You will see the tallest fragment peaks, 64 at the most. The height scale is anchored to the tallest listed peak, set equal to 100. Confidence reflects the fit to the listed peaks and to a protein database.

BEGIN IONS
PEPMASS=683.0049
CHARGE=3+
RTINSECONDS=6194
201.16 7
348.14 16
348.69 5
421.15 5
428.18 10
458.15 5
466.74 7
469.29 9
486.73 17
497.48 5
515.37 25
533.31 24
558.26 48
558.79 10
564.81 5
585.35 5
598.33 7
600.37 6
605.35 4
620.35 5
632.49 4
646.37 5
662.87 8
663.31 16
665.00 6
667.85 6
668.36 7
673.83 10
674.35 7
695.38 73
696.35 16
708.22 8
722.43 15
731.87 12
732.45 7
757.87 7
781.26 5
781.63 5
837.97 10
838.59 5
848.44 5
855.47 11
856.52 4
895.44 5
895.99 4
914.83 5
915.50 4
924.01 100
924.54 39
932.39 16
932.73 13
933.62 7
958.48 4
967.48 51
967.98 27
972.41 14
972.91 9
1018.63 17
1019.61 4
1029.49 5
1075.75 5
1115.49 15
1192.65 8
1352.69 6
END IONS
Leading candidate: LSGDLVHPLPYC(+57.02)PEFFR (confident)
PTMs: carbamidomethylation on C12
Chemical formula: C96H139N23O25S
Monoisotopic mass: 2046.0033 Da
Mass error: -5.1 ppm
Bonds covered: 12 of 16
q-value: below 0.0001
From protein: Cytosol aminopeptidase domain-containing protein (AB1Y20_005256, A0AB34J5C9)
Location: 474-490
Taxon: Prymnesium parvum
Labelled peaks: y15++ (924.01); y5 (695.38); y16++ (967.48); y8++ (558.26); b10++ (515.37); y7 (1018.63); y10++ (663.31); y5++ (348.14); y5 iso1 (696.35); y8 (1115.49); b7 (722.43); y11++ (731.87); y6 (855.47); y6++ (428.18); y13++ (837.97); y3 (469.29); b11 (1192.65); y4 (598.33); b9++ (466.74); b2 (201.16); b12 (1352.69); b12-H2O++ (667.85); y14++ (895.44); b6 (585.35); b10 (1029.49); y16-H2O++ (958.48); y7 iso1 (1019.61); y6 iso1 (856.52)

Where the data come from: Sample from Prymnesium parvum. The sample: strain: 12B1; material: lyophilized cell pellet; extract: tryptic peptides (urea/SDS lysate). The digest was prepared with trypsin. Fragmentation: CID; instrument: Orbitrap Fusion. Fragment m/z values are accurate only to about 0.5.